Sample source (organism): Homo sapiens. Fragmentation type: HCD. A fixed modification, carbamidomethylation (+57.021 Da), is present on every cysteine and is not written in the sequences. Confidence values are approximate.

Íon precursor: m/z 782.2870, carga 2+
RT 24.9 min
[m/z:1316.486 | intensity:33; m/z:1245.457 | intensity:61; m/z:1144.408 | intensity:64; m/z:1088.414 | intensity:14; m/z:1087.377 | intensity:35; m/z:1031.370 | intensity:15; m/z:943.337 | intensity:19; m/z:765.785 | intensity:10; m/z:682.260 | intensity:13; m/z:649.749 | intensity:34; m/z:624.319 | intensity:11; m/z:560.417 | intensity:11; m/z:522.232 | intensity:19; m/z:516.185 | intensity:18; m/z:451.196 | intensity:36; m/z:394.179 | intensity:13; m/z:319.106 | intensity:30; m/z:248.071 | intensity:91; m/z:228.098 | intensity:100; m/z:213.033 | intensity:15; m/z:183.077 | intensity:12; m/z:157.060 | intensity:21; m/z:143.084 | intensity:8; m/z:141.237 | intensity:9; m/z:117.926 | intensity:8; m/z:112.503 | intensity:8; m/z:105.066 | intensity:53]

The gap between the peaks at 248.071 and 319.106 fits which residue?
Gap: 71.035 | Match: alanine (A) | Residue mass: 71.037

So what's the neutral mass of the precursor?
The calculation (m/z − 1.00728) × 2 returns 1562.559 Da.

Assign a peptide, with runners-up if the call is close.
1. SCATGGSCTCAGSCK, 99%

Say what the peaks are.
248.071 (b2+) | 319.106 (b3+) | 394.179 (y3+) | 451.196 (y4+) | 516.185 (b6-H2O+) | 522.232 (y5+) | 649.749 (y13-H2O++) | 682.260 (y6+) | 943.337 (y8+) | 1087.377 (y10+) | 1144.408 (y11+) | 1245.457 (y12+) | 1316.486 (y13+)

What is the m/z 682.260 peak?
The peak at m/z 682.260 comes from y6+, that is, the last 6 residues (CAGSCK), charge 1+.

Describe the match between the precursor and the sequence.
Calculated m/z: 782.2864; error: +0.8 ppm.

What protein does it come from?
Metallothionein-1E (MT1E, P04732), residues 6 to 20.

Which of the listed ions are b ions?
b2 and b3.